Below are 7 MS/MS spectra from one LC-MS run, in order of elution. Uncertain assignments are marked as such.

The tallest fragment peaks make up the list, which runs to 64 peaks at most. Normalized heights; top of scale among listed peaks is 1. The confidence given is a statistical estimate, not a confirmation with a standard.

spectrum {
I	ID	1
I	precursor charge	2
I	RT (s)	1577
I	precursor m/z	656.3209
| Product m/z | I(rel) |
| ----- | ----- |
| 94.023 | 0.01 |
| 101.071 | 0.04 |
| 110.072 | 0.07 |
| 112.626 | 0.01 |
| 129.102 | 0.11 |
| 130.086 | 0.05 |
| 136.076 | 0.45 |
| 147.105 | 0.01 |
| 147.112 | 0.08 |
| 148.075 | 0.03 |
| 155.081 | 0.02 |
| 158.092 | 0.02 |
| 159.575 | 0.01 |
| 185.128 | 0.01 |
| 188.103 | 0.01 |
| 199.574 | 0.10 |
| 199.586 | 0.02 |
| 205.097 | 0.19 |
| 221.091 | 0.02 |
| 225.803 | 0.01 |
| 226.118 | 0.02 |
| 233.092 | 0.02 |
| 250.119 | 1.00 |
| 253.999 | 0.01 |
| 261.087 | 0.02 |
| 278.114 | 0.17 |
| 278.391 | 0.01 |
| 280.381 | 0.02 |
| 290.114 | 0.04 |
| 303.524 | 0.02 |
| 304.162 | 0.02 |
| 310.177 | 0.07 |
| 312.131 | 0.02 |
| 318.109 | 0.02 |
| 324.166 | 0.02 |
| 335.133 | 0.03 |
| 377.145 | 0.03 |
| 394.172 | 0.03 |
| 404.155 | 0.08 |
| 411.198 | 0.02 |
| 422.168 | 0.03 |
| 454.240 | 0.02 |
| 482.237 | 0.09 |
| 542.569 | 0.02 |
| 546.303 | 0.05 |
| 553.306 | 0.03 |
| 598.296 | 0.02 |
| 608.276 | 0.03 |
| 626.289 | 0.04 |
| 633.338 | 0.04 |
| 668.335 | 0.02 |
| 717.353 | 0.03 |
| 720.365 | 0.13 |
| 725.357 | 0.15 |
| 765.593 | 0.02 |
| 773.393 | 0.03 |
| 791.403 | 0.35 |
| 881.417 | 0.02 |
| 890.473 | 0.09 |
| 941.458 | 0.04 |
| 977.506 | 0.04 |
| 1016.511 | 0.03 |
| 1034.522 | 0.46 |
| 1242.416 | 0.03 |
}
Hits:
* (cam)-GYGSVASSHVYK (0.45)
Neutral mass: 1310.627 Da
Peak labels:
  147.112 y1
  310.177 y2
  546.303 y4
  633.338 y5
  720.365 y6
  791.403 y7
  890.473 y8
  977.506 y9
  1034.522 y10
  278.114 b2
  335.133 b3
  422.168 b4
  129.102 y1-18
  130.086 y1-17
  773.393 y7-18
  1016.511 y10-18
  404.155 b4-18
  250.119 a2
  394.172 a4
  221.091 int. YG
  312.131 int. SSH
  324.166 int. SHV
  411.198 int. SSHV
  110.072 immonium H
  136.076 immonium Y

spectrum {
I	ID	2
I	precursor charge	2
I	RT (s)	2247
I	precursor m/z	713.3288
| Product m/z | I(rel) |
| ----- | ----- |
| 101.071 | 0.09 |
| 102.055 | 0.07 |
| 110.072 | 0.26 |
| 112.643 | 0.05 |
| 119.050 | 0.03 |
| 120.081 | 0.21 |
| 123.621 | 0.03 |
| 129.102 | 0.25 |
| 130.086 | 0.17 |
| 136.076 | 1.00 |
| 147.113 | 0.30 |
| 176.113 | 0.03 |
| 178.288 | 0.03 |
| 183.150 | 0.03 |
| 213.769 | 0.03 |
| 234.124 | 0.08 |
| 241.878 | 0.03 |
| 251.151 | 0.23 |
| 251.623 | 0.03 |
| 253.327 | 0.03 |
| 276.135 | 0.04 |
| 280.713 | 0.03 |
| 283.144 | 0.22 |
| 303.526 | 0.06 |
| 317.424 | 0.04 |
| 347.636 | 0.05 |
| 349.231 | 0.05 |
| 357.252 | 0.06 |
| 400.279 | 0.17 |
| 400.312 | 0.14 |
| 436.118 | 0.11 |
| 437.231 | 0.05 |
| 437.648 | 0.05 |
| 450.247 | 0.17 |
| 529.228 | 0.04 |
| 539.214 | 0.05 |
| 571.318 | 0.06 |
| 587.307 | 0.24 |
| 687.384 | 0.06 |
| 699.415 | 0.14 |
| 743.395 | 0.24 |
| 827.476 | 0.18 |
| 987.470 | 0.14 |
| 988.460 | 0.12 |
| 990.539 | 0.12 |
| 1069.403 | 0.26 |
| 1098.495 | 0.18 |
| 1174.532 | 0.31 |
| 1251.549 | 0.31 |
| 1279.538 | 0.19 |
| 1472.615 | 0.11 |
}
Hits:
* C(pyrocam)EYYQGREPIK (0.70)
Neutral mass: 1424.643 Da
Peak labels:
  147.113 y1
  357.252 y3
  699.415 y6
  827.476 y7
  990.539 y8
  436.118 b3
  1069.403 b8
  1279.538 b10
  129.102 y1-18
  130.086 y1-17
  1251.549 a10
  101.071 immonium Q
  102.055 immonium E
  136.076 immonium Y

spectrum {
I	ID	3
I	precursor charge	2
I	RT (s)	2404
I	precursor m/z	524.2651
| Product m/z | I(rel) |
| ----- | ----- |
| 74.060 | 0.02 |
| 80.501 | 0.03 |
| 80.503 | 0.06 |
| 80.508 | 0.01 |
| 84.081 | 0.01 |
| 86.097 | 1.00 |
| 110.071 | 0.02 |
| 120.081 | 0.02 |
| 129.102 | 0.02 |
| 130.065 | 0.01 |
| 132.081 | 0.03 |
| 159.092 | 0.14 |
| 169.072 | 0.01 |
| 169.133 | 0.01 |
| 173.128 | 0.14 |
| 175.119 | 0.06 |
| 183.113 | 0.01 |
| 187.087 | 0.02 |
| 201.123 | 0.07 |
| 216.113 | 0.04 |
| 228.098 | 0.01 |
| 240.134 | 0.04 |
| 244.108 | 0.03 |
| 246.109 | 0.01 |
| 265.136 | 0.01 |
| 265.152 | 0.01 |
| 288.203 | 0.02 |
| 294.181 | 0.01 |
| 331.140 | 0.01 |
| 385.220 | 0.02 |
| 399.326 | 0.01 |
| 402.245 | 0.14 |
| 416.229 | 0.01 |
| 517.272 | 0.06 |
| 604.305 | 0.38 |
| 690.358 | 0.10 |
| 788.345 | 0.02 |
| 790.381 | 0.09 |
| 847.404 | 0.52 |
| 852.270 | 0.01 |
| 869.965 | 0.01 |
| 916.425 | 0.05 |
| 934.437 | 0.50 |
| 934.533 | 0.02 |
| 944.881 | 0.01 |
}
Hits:
* ISGWSDNLR (0.99)
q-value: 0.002; Neutral mass: 1046.516 Da; Peptide ends: one end was not made by the enzyme; Residues whose order the peaks leave open: none
Peak labels:
  175.119 y1
  288.203 y2
  402.245 y3
  517.272 y4
  604.305 y5
  790.381 y6
  847.404 y7
  934.437 y8
  201.123 b2
  385.220 y3-17
  916.425 y8-18
  183.113 b2-18
  240.134 b3-18
  173.128 a2
  216.113 int. GW-28
  244.108 int. GW
  331.140 int. SGW
  86.097 immonium L/I
  159.092 immonium W

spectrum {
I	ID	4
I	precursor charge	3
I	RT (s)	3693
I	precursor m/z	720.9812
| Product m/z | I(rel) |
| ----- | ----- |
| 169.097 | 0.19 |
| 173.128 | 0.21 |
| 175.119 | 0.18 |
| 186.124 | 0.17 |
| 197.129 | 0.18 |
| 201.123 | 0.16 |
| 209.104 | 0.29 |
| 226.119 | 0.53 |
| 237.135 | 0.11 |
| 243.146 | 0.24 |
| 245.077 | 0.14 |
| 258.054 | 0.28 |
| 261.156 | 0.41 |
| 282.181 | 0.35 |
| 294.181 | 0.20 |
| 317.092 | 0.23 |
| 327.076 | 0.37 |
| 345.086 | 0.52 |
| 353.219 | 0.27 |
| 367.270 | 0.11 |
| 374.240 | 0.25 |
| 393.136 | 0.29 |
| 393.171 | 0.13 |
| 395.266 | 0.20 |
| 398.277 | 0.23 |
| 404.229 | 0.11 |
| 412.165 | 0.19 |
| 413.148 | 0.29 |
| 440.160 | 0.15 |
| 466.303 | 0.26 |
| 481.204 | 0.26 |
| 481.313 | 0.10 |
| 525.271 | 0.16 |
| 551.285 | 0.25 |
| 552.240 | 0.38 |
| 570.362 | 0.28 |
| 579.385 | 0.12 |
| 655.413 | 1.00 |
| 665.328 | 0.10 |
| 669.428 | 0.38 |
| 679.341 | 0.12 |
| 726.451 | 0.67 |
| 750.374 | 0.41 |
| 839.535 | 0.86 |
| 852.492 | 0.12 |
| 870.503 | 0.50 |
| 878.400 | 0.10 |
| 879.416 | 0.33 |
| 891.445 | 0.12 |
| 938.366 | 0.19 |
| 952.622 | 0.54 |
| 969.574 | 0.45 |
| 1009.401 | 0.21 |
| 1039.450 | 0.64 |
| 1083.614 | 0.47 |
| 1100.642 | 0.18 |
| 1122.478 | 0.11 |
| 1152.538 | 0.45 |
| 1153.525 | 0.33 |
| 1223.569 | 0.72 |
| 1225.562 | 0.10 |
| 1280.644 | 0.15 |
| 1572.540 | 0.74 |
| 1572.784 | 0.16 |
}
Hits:
* C(cam)N(-nh3)SLDEVHALC(cam)EAQEQFK (0.75)
Neutral mass: 2159.922 Da
Peak labels:
  294.181 y2
  551.285 y4
  679.341 y5
  750.374 y6
  879.416 y7
  1039.450 y8
  1152.538 y9
  1223.569 y10
  258.054 b2
  345.086 b3
  938.366 b8
  1009.401 b9
  1122.478 b10
  404.229 y3-18
  327.076 b3-18
  440.160 b4-18
  317.092 a3
  481.204 int. DEVH

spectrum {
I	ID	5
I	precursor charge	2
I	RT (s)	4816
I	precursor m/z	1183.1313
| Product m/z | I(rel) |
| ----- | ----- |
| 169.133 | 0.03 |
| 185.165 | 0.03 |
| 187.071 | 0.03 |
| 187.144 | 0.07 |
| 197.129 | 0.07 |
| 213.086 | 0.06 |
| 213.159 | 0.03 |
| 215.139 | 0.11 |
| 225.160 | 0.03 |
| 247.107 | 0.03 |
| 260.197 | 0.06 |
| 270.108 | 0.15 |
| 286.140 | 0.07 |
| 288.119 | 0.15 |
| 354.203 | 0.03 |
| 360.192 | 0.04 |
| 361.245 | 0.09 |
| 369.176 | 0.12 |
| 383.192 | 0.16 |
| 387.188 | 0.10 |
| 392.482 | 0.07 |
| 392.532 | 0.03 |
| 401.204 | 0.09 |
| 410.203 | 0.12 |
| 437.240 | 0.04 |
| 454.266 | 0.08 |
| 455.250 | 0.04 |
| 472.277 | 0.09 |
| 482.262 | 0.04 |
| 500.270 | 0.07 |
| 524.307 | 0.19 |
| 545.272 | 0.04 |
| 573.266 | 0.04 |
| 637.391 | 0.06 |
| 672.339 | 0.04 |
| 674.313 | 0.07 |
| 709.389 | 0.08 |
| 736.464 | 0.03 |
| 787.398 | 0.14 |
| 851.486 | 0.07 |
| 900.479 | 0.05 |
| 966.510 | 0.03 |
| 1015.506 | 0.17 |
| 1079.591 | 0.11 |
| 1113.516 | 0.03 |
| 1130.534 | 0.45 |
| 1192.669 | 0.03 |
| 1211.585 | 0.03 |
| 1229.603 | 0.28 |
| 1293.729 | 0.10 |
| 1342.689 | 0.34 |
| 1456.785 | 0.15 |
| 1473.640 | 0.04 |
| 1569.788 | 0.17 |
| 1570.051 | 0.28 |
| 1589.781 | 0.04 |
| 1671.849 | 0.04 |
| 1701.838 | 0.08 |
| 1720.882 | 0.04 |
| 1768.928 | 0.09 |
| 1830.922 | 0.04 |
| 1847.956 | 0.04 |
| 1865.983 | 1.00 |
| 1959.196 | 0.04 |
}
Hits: no peptide assigned
Neutral mass: 2364.248 Da

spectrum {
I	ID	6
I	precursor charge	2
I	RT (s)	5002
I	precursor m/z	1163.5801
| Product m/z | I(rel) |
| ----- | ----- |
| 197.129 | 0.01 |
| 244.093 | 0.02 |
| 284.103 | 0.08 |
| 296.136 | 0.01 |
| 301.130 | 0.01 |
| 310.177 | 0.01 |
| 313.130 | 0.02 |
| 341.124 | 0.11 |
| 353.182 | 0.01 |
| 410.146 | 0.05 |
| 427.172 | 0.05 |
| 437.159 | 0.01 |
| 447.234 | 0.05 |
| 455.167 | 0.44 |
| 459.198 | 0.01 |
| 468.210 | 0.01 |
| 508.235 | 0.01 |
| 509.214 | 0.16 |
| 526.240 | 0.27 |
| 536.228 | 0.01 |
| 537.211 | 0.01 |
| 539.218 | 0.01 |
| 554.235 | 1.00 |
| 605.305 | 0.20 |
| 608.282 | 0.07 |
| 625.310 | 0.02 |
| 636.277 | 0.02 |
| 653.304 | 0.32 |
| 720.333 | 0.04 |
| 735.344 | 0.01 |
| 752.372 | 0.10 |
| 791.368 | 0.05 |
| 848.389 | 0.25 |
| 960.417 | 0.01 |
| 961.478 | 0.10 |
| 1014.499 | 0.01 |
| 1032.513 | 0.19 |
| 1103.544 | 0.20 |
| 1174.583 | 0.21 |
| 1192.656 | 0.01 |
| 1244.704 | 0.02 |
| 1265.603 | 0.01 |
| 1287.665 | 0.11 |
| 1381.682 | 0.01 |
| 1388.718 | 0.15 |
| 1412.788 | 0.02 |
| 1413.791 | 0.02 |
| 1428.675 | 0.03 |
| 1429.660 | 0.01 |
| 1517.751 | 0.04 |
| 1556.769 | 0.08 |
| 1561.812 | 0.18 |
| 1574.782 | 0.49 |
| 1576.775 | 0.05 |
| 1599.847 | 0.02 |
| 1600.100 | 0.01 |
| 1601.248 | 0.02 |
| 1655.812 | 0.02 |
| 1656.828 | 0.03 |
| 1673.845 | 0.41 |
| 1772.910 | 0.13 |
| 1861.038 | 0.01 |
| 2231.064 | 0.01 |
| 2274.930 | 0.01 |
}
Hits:
* WNGN(-nh3)VVVGETLAAALGADGTHYK (0.65)
* WN(-nh3)GNVVVGETLAAALGADGTHYK (0.05)
Neutral mass: 2325.146 Da
Peak labels (first sequence):
  310.177 y2
  447.234 y3
  605.305 y5
  720.333 y6
  791.368 y7
  848.389 y8
  961.478 y9
  1032.513 y10
  1103.544 y11
  1174.583 y12
  1287.665 y13
  1388.718 y14
  1517.751 y15
  1574.782 y16
  1673.845 y17
  1772.910 y18
  301.130 b2
  455.167 b4
  554.235 b5
  653.304 b6
  752.372 b7
  1014.499 y10-18
  1556.769 y16-18
  1656.828 y17-17
  284.103 b2-17
  341.124 b3-17
  437.159 b4-18
  536.228 b5-18
  537.211 b5-17
  636.277 b6-17
  735.344 b7-17
  427.172 a4
  526.240 a5
  625.310 a6
  244.093 int. GAD
  296.136 int. GTH
  353.182 int. GN(-nh3)VV
  459.198 int. GTHY

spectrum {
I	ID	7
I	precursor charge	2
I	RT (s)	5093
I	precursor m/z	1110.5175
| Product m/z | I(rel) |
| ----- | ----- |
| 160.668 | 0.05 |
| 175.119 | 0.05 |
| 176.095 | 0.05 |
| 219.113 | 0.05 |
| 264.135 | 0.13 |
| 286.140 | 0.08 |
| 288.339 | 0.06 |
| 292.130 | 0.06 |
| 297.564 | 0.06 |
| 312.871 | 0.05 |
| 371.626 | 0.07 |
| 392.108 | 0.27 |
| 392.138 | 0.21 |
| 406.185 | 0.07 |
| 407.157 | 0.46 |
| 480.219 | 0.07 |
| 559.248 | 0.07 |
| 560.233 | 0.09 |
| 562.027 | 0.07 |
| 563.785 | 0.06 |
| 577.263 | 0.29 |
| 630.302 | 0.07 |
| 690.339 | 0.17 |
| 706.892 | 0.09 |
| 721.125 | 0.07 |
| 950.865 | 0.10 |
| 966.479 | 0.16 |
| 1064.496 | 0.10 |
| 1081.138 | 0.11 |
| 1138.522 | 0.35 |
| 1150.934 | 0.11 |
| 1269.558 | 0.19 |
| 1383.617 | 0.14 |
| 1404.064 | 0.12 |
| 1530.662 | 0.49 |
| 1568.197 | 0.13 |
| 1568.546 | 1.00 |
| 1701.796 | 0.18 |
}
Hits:
* (cam)-SFDLGIFNMGDYINAVC(cam)AR (0.60)
Neutral mass: 2219.020 Da
Peak labels:
  175.119 y1
  406.185 y3
  966.479 y8
  1138.522 y10
  1269.558 y11
  1383.617 y12
  1530.662 y13
  292.130 b2
  407.157 b3
  577.263 b5
  690.339 b6
  559.248 b5-18
  1064.496 b9-18
  264.135 a2
  286.140 int. DLG

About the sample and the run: Material from Schistosoma mansoni was analysed. Experimental condition: material: esophageal fragment; time: adult, 45 days after mouse infection. Digested with trypsin.